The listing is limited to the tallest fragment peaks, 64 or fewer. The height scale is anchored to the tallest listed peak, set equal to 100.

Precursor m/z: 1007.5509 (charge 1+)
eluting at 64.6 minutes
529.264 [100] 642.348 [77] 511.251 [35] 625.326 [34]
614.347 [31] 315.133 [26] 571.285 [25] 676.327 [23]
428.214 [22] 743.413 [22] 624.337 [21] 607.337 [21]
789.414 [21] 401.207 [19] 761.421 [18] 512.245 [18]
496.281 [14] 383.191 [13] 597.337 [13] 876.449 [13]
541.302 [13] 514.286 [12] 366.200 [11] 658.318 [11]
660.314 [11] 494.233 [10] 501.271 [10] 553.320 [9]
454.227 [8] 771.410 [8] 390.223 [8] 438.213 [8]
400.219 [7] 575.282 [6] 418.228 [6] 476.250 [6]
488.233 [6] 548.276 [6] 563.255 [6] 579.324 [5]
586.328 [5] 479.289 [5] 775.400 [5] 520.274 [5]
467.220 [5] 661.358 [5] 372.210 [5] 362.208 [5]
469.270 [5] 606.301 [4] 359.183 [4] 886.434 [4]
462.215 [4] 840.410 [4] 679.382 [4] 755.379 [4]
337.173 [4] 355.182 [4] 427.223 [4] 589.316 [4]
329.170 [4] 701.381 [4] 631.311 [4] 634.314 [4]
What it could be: {"TLGEQIFSI": "almost certain, 99%"}
Elemental formula: C46H74N10O15
Calculated monoisotopic mass: 1006.5335 Da
Error: +10.0 ppm
Cleavages seen: 5 of 8
Organism: Homo sapiens
Measured neutral mass: 1006.544 Da
Fragment annotation:
- b5, 529.26
- b6, 642.35
- b5-H2O, 511.25
- b6-NH3, 625.33
- a6, 614.35
- int(GEQ), 315.13
- int(LGEQ), 428.21
- b6-H2O, 624.34
- y5, 607.34
- b7, 789.41
- b4, 401.21
- a7, 761.42
- b5-NH3, 512.25
- b4-H2O, 383.19
- b8, 876.45
- y3, 366.20
- a5, 501.27
- b7-H2O, 771.41
- int(QIFS), 476.25
- y4, 479.29
- y7-H2O, 775.40

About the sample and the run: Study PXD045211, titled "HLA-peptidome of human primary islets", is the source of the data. Source organism: Homo sapiens. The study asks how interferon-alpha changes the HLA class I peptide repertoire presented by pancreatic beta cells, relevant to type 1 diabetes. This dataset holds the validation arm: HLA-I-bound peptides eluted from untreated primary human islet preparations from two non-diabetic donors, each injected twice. Experimental condition: material: pancreatic islets; clinical group: non-diabetic donor; treatment: none (untreated); extract: HLA class I-bound peptides (W6/32 immunoprecipitation). No protease was used to prepare these peptides. Instrument of acquisition: timsTOF SCP.